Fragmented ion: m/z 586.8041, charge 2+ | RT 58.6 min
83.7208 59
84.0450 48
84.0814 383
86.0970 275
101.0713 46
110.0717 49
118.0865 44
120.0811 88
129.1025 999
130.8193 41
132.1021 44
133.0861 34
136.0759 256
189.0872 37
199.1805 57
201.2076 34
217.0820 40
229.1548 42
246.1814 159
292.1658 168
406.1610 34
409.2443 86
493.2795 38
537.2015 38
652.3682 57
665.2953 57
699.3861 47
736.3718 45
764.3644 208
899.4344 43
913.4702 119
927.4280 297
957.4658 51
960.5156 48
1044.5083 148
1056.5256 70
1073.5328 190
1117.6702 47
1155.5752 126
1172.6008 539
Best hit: KMEEFVYKV, 99%
PTMs: none
Error: -0.9 ppm
Intensity explained: 51%
Bonds covered: 6 of 8
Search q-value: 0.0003
From protein: Adiponectin receptor protein 1 (ADIPOR1, Q96A54)
Species: Homo sapiens
Order not fixed by the main ion series: E3-F5
Peak annotations: 118.09 is y1+, 246.18 is y2+, 409.24 is y3+, 913.47 is y7+, 1044.51 is y8+, 665.30 is b5+, 764.36 is b6+, 927.43 is b7+, 229.15 is y2-NH3+, 736.37 is a6+, 899.43 is a7+, 1172.60 is precursor+, 406.16 is EEF internal, 537.20 is MEEF internal, 84.05 is E-H2O immonium, 84.08 is K-NH3 immonium, 120.08 is F immonium, 136.08 is Y immonium

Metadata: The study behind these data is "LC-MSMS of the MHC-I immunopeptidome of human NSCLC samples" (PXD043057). The biological source of the sample is Homo sapiens. Sample conditions: material: lung tumor tissue; clinical group: non-small cell lung carcinoma; extract: MHC class I immunoprecipitation (W6/32), eluted peptides. Protease treatment was omitted before the peptides were measured. What were the spectra measured on? orbitrap.